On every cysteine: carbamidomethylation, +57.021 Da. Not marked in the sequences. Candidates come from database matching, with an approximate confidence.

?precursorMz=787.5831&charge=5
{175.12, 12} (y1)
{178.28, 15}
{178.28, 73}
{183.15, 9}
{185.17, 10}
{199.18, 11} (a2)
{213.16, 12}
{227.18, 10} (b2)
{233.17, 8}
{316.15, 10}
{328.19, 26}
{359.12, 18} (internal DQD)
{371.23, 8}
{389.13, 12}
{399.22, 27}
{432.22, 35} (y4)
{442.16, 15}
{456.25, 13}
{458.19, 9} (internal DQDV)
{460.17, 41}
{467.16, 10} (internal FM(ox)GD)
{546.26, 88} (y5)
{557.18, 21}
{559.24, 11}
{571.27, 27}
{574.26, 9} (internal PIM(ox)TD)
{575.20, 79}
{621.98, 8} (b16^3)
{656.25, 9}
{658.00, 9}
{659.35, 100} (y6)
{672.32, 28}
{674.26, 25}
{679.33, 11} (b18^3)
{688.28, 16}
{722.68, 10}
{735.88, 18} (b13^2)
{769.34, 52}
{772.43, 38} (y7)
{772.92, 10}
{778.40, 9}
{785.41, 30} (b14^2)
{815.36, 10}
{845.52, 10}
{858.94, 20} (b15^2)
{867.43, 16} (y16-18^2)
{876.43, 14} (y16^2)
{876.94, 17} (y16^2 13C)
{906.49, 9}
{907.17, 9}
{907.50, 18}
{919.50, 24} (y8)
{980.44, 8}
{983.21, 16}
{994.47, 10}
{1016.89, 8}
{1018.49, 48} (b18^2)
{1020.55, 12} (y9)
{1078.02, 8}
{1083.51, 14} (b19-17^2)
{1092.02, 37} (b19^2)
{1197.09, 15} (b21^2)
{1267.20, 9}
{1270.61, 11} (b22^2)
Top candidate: LINKETGEVKDQDVFM(ox)GDFPIM(ox)TDTGTFIINGAER (prob. 90%)
Modified residues: oxidation on M16 and oxidation on M22 | Mass error: -0.5 ppm | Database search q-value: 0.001 | Neutral mass: 3932.879 Da

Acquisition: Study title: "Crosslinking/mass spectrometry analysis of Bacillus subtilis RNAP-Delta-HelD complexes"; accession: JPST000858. Sample details: organism: Bacillus subtilis; material: purified RNA polymerase complex; genotype: RNAP from helD and rpoE (delta) deletion strain; treatment: delta added; extract: SEC-enriched crosslinked peptides; fraction: SEC fraction 5. Cleaved with trypsin. The instrument used was Orbitrap Fusion Lumos.